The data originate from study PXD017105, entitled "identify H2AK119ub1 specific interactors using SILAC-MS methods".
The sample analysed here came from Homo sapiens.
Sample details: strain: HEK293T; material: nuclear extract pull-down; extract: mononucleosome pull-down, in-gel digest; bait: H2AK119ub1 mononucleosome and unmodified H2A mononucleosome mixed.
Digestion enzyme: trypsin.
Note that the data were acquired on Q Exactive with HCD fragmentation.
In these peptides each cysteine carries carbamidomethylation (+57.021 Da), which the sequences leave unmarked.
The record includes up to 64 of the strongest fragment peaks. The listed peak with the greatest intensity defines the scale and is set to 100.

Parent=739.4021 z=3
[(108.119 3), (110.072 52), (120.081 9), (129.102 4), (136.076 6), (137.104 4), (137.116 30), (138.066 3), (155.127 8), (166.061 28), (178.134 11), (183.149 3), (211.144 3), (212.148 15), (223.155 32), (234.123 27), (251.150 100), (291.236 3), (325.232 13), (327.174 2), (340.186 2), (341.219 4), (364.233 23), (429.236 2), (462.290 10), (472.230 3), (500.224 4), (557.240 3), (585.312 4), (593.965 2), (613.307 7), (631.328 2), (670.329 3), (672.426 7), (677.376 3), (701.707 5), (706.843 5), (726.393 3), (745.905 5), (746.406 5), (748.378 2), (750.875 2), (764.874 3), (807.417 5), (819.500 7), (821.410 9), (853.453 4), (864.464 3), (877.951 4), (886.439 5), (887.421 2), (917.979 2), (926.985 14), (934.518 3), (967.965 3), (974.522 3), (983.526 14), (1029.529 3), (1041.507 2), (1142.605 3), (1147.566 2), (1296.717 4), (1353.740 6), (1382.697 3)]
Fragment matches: 251.150 = b2, 110.072 = imm(H), 223.155 = a2, 137.116 = y1-H2O, 364.233 = b3, 212.148 = y2, 983.526 = y18++, 926.985 = y17++, 325.232 = y3, 462.290 = y4, 821.410 = b15++, 120.081 = imm(F), 155.127 = y1, 672.426 = y6, 819.500 = y7, 1353.740 = y12, 701.707 = y19+++, 746.406 = y13++ M+1, 745.905 = y13++, 877.951 = b16++, 853.453 = y16++, 1296.717 = y11, 974.522 = y18-H2O++, 677.376 = y12++, 726.393 = b7, 934.518 = y8, 183.149 = int. PL-CO, 211.144 = int. PL, 917.979 = y17-H2O++
Candidate: LHIFSGAHGPEK(+8.01)DFPLHLGK(+8.01)
ID confidence: very high, 99%
Modifications: a heavy SILAC label on K12 and a heavy SILAC label on K20
Molecular formula: C91[13C]12H154N24[15N]4O26
Explained intensity: 70%
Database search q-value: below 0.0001
Protein match: Mediator of DNA damage checkpoint protein 1 (MDC1, Q14676)
Organism: Homo sapiens
Order taken from the database: S5-A7, P10-K12